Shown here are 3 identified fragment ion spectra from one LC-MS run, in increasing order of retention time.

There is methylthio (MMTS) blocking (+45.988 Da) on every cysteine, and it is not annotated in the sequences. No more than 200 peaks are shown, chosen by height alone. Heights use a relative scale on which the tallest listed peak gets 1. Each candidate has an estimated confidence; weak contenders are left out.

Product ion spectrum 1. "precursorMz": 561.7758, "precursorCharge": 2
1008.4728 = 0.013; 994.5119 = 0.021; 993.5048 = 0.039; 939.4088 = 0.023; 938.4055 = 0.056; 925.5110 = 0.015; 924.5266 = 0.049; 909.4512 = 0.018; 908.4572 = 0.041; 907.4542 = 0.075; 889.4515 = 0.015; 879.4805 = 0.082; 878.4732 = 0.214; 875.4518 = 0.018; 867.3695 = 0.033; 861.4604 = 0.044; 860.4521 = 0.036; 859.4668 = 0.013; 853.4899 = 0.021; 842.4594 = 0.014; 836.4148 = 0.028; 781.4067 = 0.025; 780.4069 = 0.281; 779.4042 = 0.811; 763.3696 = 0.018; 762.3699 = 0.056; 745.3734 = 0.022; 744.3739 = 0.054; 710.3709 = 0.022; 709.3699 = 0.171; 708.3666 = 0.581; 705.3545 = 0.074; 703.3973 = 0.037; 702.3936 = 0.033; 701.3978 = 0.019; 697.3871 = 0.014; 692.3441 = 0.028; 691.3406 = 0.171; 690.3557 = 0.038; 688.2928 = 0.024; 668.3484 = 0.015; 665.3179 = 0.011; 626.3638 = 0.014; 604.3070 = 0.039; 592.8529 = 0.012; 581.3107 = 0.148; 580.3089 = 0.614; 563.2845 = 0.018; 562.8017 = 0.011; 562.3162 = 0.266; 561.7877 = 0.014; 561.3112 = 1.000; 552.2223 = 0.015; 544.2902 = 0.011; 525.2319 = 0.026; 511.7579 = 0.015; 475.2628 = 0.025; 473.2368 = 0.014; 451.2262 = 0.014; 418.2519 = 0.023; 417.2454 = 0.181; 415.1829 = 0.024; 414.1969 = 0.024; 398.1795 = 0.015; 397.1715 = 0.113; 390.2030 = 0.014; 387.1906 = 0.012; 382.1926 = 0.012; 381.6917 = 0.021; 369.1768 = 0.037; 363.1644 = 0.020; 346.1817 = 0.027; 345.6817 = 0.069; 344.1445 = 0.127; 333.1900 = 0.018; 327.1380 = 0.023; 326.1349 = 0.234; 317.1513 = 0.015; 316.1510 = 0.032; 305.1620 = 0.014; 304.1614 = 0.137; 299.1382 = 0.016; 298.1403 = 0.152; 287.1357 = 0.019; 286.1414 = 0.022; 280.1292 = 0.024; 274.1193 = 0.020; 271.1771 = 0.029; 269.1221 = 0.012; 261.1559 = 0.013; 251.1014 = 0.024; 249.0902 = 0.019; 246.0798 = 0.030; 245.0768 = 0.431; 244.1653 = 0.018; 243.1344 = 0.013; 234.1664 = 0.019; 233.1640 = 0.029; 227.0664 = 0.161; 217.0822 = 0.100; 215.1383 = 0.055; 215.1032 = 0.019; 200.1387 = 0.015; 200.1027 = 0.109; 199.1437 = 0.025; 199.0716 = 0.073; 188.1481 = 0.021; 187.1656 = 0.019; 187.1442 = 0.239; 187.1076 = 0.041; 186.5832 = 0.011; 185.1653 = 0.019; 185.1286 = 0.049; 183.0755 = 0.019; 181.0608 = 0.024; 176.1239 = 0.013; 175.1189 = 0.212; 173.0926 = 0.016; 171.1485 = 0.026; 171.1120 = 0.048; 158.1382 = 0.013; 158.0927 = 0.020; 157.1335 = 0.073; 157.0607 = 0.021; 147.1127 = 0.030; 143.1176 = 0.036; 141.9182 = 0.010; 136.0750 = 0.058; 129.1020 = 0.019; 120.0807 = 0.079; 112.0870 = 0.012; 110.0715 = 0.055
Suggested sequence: EDVAQYIER
Estimated confidence: 99%
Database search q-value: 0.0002
Species: Rattus norvegicus
Order not shown by the fragments: none
Peak identities: 112.0870 immonium R-NH3, 136.0750 immonium Y, 143.1176 internal VA-CO, 158.0927 y1-NH3, 171.1120 internal VA, 175.1189 y1, 176.1239 y1 M+1, 187.1076 internal DV-CO, 200.1027 internal AQ, 215.1032 internal DV, 215.1383 internal IE-CO, 217.0822 a2, 227.0664 b2-H2O, 243.1344 internal IE, 245.0768 b2, 246.0798 b2 M+1, 286.1414 internal DVA, 287.1357 y2-NH3, 304.1614 y2, 305.1620 y2 M+1, 316.1510 a3, 317.1513 a3 M+1, 326.1349 b3-H2O, 327.1380 b3-H2O M+1, 344.1445 b3, 345.6817 y5-H2O 2+, 346.1817 y5-H2O 2+ M+1, 363.1644 internal AQY, 381.6917 y6-NH3 2+, 382.1926 y6-NH3 2+ M+1, 387.1906 a4, 390.2030 y6 2+, 397.1715 b4-H2O, 414.1969 internal DVAQ, 415.1829 b4, 417.2454 y3, 418.2519 y3 M+1, 525.2319 b5-H2O, 580.3089 y4, 581.3107 y4 M+1, 688.2928 b6-H2O, 690.3557 y5-H2O, 691.3406 y5-NH3, 692.3441 y5-NH3 M+1, 708.3666 y5, 709.3699 y5 M+1, 710.3709 y5 M+2, 779.4042 y6, 780.4069 y6 M+1, 781.4067 y6 M+2, 878.4732 y7, 879.4805 y7 M+1, 993.5048 y8, 994.5119 y8 M+1

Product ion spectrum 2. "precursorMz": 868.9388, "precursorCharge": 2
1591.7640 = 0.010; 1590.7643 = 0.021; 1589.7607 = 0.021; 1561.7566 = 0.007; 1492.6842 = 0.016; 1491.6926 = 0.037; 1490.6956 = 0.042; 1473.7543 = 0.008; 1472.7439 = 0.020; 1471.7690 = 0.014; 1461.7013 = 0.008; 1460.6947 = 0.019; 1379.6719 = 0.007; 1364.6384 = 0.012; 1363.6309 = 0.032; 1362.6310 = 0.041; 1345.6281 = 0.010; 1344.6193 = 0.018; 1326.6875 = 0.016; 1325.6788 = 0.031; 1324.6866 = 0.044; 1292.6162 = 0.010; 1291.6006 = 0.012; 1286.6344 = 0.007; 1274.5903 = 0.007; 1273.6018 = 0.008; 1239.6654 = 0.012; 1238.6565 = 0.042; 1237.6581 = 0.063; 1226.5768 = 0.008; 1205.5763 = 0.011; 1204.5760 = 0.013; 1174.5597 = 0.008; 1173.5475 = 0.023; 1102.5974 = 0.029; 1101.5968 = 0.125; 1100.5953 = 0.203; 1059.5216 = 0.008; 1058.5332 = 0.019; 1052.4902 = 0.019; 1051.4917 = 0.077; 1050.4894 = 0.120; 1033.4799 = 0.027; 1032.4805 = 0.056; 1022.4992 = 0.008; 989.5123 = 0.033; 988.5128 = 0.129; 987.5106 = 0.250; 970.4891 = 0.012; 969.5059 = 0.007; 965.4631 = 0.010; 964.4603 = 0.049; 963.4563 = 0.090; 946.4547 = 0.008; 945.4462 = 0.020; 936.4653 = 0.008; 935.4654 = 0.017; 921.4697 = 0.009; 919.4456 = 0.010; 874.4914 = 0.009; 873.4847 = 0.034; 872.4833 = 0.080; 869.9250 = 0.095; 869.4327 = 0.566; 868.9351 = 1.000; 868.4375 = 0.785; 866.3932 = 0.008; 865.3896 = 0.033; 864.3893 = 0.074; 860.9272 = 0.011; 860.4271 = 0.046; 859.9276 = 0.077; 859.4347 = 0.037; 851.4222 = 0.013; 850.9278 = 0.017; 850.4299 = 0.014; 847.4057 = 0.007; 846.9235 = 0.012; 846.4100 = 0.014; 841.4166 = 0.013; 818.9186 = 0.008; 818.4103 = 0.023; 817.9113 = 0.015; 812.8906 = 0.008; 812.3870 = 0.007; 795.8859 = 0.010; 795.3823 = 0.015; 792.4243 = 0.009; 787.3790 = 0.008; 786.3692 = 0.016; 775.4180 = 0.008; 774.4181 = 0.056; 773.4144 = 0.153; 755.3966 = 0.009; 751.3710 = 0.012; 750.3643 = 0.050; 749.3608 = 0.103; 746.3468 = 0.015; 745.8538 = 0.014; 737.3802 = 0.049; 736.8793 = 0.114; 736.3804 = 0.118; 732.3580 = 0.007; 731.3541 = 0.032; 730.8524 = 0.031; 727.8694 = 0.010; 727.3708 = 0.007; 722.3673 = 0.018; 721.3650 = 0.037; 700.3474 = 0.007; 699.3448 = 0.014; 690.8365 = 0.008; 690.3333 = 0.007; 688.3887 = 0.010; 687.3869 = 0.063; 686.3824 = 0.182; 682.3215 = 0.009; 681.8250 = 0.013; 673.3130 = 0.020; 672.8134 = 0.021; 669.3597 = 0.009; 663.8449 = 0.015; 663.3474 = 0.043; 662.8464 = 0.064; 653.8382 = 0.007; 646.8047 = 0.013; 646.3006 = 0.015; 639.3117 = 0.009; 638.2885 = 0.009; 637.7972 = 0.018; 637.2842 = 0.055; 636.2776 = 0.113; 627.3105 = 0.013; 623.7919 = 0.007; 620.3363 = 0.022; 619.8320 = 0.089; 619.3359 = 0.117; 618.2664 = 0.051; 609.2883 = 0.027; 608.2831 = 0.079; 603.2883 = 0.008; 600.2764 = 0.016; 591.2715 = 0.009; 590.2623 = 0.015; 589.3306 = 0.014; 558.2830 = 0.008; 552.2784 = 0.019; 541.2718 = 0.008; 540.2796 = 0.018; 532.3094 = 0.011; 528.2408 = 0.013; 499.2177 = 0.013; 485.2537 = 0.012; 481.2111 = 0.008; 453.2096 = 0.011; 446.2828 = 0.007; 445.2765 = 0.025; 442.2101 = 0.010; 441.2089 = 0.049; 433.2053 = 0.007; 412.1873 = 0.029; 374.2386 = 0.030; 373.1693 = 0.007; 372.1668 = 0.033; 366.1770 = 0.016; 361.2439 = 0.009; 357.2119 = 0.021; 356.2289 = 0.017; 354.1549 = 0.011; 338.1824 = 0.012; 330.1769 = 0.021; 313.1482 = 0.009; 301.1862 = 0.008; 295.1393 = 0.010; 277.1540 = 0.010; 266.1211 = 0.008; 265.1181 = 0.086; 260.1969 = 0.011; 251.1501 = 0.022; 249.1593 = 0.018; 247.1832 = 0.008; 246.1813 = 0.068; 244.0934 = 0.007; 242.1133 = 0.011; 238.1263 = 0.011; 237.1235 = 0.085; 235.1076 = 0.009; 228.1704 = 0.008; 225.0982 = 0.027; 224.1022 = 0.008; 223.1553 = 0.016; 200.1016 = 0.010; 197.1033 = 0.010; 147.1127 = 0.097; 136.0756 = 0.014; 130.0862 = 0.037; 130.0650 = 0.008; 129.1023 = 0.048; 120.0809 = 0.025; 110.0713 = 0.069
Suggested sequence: TYFSHIDVSPGSAQVK via the M+1 peak
Estimated confidence: 90%
Order not shown by the fragments: none
Peak identities: 110.0713 immonium H, 120.0809 immonium F, 129.1023 y1-H2O, 130.0862 y1-NH3, 136.0756 immonium Y, 147.1127 y1, 197.1033 internal SH-CO, 200.1016 internal AQ, 223.1553 internal HI-CO, 224.1022 internal SPG-H2O, 225.0982 internal SH, 228.1704 y2-H2O, 235.1076 internal FS, 237.1235 a2, 238.1263 a2 M+1, 242.1133 internal SPG, 246.1813 y2, 247.1832 y2 M+1, 251.1501 internal HI, 265.1181 b2, 266.1211 b2 M+1, 313.1482 internal PGSA, 338.1824 internal SHI, 354.1549 internal FSH-H2O, 356.2289 y3-H2O, 357.2119 y3-NH3, 366.1770 internal HID, 372.1668 internal FSH, 373.1693 internal FSH M+1, 374.2386 y3, 412.1873 b3, 441.2089 internal PGSAQ, 442.2101 internal PGSAQ M+1, 445.2765 y4, 446.2828 y4 M+1, 453.2096 internal SHID, 481.2111 b4-H2O, 485.2537 y10-H2O 2+, 499.2177 b4, 532.3094 y5, 540.2796 internal PGSAQV, 589.3306 y6, 608.2831 a5, 609.2883 a5 M+1, 618.2664 b5-H2O, 619.3359 y12 2+, 619.8320 y12 2+ M+1, 620.3363 y12 2+ M+2, 636.2776 b5, 637.2842 b5 M+1, 638.2885 b5 M+2, 646.3006 b12 2+, 646.8047 b12 2+ M+1, 653.8382 y13-H2O 2+, 662.8464 y13 2+, 663.3474 y13 2+ M+1, 663.8449 y13 2+ M+2, 669.3597 y7-NH3, 672.8134 b13-H2O 2+, 673.3130 b13-H2O 2+ M+1, 681.8250 b13 2+, 682.3215 b13 2+ M+1, 686.3824 y7, 687.3869 y7 M+1, 688.3887 y7 M+2, 721.3650 a6, 722.3673 a6 M+1, 727.3708 y14-H2O 2+, 727.8694 y14-NH3 2+, 731.3541 b6-H2O, 732.3580 b6-H2O M+1, 736.3804 y14 2+, 736.8793 y14 2+ M+1, 737.3802 y14 2+ M+2, 745.8538 b14 2+, 749.3608 b6, 750.3643 b6 M+1, 751.3710 b6 M+2, 773.4144 y8, 774.4181 y8 M+1, 775.4180 y8 M+2, 795.3823 b15 2+, 795.8859 b15 2+ M+1, 817.9113 y15 2+, 818.4103 y15 2+ M+1, 818.9186 y15 2+ M+2, 859.4347 parent-H2O 2+, 859.9276 parent-NH3 2+, 860.4271 parent-NH3 2+ M+1, 860.9272 parent-NH3 2+ M+2, 864.3893 b7, 865.3896 b7 M+1, 866.3932 b7 M+2, 868.4375 parent 2+, 868.9351 parent 2+ M+1, 869.4327 parent 2+ M+2, 872.4833 y9, 873.4847 y9 M+1, 874.4914 y9 M+2, 935.4654 a8, 936.4653 a8 M+1, 945.4462 b8-H2O, 946.4547 b8-H2O M+1, 963.4563 b8, 964.4603 b8 M+1, 965.4631 b8 M+2, 969.5059 y10-H2O, 970.4891 y10-NH3, 987.5106 y10, 988.5128 y10 M+1, 989.5123 y10 M+2, 1022.4992 a9, 1032.4805 b9-H2O, 1033.4799 b9-H2O M+1, 1050.4894 b9, 1051.4917 b9 M+1, 1052.4902 b9 M+2, 1100.5953 y11, 1101.5968 y11 M+1, 1102.5974 y11 M+2, 1237.6581 y12, 1238.6565 y12 M+1, 1239.6654 y12 M+2, 1291.6006 b12, 1324.6866 y13, 1325.6788 y13 M+1, 1326.6875 y13 M+2, 1344.6193 b13-H2O, 1345.6281 b13-H2O M+1, 1362.6310 b13, 1363.6309 b13 M+1, 1364.6384 b13 M+2, 1490.6956 b14, 1491.6926 b14 M+1, 1492.6842 b14 M+2, 1561.7566 a15, 1589.7607 b15, 1590.7643 b15 M+1, 1591.7640 b15 M+2

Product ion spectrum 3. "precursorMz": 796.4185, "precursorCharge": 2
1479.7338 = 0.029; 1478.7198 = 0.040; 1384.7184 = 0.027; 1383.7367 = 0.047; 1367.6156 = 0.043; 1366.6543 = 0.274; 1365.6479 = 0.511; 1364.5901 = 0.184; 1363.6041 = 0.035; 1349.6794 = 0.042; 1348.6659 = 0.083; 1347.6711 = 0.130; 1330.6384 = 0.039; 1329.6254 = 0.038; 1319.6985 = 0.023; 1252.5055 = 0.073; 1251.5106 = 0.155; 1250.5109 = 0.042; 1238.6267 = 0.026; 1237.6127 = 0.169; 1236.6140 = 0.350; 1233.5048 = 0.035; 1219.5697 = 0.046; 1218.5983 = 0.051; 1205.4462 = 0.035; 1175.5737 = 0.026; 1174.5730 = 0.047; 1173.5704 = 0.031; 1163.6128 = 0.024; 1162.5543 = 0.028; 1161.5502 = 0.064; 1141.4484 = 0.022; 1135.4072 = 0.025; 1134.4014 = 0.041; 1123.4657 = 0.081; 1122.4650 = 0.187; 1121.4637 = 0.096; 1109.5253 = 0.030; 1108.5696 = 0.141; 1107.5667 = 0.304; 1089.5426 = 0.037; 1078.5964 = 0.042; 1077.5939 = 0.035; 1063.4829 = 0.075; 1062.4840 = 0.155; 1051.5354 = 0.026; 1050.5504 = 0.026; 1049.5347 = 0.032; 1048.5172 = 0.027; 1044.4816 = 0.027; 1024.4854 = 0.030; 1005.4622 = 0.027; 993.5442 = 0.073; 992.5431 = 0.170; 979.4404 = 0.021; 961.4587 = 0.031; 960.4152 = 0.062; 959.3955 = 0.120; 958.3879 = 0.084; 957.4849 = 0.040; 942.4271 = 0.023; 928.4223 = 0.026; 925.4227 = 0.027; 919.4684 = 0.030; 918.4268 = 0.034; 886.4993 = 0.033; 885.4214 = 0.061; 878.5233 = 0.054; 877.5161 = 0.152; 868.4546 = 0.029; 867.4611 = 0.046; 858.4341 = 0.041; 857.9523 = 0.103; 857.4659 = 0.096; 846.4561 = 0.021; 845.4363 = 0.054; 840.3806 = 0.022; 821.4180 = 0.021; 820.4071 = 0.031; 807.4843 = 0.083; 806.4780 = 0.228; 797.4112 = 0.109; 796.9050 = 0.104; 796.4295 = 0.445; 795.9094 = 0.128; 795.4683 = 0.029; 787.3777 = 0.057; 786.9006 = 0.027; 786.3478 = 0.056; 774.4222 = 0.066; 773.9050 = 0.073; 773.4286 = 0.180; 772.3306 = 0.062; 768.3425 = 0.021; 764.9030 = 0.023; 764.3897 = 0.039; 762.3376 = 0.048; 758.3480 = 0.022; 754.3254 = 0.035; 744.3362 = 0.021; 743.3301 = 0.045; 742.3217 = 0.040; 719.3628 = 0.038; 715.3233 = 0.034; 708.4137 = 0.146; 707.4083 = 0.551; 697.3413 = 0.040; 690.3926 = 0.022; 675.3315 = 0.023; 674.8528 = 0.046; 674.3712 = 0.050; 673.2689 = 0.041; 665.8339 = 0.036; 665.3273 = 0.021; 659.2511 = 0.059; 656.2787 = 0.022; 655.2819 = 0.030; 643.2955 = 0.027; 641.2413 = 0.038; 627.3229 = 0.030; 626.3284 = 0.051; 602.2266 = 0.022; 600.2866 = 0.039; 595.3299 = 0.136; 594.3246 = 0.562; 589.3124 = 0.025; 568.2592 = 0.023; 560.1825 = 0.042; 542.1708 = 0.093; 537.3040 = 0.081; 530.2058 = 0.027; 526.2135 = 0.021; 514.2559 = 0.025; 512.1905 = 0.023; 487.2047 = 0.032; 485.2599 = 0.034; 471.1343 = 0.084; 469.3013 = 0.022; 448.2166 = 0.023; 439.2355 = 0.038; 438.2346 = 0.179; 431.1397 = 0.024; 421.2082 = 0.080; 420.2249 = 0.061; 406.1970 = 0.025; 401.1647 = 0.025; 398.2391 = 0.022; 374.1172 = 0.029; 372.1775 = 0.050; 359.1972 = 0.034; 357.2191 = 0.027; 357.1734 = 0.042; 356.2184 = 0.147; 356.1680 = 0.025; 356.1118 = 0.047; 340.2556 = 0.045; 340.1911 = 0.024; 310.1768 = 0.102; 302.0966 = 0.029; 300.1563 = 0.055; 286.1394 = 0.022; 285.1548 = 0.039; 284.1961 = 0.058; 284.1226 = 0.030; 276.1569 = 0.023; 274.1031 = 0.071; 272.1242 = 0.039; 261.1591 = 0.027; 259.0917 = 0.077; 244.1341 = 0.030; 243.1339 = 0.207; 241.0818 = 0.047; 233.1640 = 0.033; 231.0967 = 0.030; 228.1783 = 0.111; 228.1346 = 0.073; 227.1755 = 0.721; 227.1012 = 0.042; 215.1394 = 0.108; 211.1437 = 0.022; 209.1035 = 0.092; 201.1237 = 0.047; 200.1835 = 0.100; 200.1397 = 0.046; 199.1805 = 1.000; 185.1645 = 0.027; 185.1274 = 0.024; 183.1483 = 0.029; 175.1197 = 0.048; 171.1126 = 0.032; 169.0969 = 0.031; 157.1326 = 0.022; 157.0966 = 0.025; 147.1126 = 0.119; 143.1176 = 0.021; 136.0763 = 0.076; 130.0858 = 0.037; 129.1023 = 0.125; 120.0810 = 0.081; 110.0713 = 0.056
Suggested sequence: LLEEDDAVIGVQYK
Estimated confidence: 99%
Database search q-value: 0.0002
Species: Rattus norvegicus
Order not shown by the fragments: none
Peak identities: 129.1023 y1-H2O, 130.0858 y1-NH3, 136.0763 immonium Y, 143.1176 internal AV-CO, 147.1126 y1, 157.0966 internal GV, 171.1126 internal AV, 199.1805 a2, 200.1397 internal VQ-CO, 200.1835 a2 M+1, 215.1394 internal LE-CO, 227.1755 b2, 228.1346 internal VQ, 228.1783 b2 M+1, 231.0967 internal EE-CO, 241.0818 internal EE-H2O, 243.1339 internal LE, 259.0917 internal EE, 284.1961 internal AVI, 285.1548 internal GVQ, 286.1394 internal DAV, 302.0966 internal DDA, 310.1768 y2, 356.1118 internal EED-H2O, 356.2184 b3, 357.2191 b3 M+1, 372.1775 internal LEE, 374.1172 internal EED, 398.2391 internal IGVQ, 401.1647 internal DDAV, 420.2249 y3-H2O, 421.2082 y3-NH3, 431.1397 internal EDDA, 438.2346 y3, 439.2355 y3 M+1, 448.2166 internal GVQY, 485.2599 b4, 487.2047 internal LEED, 537.3040 y4, 594.3246 y5, 595.3299 y5 M+1, 600.2866 b5, 707.4083 y6, 708.4137 y6 M+1, 768.3425 b7-H2O, 786.3478 b7, 806.4780 y7, 807.4843 y7 M+1, 877.5161 y8, 878.5233 y8 M+1, 885.4214 b8, 992.5431 y9, 993.5442 y9 M+1, 1107.5667 y10, 1108.5696 y10 M+1, 1218.5983 y11-H2O, 1236.6140 y11, 1237.6127 y11 M+1, 1238.6267 y11 M+2, 1365.6479 y12, 1366.6543 y12 M+1
Probably co-isolated: LLLEYTDSSYEEK, 2+, precursor 795.38. Ions: 276.1569 y2, 469.3013 b4, 568.2592 y4, 742.3217 y6, 1121.4637 y9, 1250.5109 y10

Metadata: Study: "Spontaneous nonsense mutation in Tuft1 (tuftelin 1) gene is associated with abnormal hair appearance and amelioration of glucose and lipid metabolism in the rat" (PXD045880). Organism of origin: Rattus norvegicus. Sample conditions: strain: BXH6 recombinant inbred; material: liver; genotype: wild type. The digesting enzyme was trypsin. MS/MS on Orbitrap Exploris 480, fragmentation by HCD.